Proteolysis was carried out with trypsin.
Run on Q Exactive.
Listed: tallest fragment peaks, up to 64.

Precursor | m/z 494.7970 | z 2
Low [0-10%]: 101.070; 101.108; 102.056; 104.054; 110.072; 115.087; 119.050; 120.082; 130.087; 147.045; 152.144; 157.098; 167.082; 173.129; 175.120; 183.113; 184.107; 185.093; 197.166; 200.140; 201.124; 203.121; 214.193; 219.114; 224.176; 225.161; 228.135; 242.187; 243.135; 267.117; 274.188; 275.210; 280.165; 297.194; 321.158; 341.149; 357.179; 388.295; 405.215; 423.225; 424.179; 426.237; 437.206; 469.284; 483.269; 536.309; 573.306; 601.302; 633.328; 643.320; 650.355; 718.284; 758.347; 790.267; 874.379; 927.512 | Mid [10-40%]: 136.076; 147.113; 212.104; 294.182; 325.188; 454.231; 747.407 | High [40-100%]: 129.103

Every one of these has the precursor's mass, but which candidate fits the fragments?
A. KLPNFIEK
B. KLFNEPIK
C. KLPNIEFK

Select C (KLPNIEFK).

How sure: very strong
Assigned peaks:
101.108 → a1
102.056 → E immonium
120.082 → F immonium
129.103 → y1-H2O
130.087 → y1-NH3
147.113 → y1
214.193 → a2
224.176 → b2-H2O
225.161 → b2-NH3
242.187 → b2
294.182 → y2
325.188 → int. LPN
357.179 → int. NIE
405.215 → y3-H2O
423.225 → y3
454.231 → int. PNIE
536.309 → y4
601.302 → int. PNIEF
633.328 → y5-NH3
650.355 → y5
747.407 → y6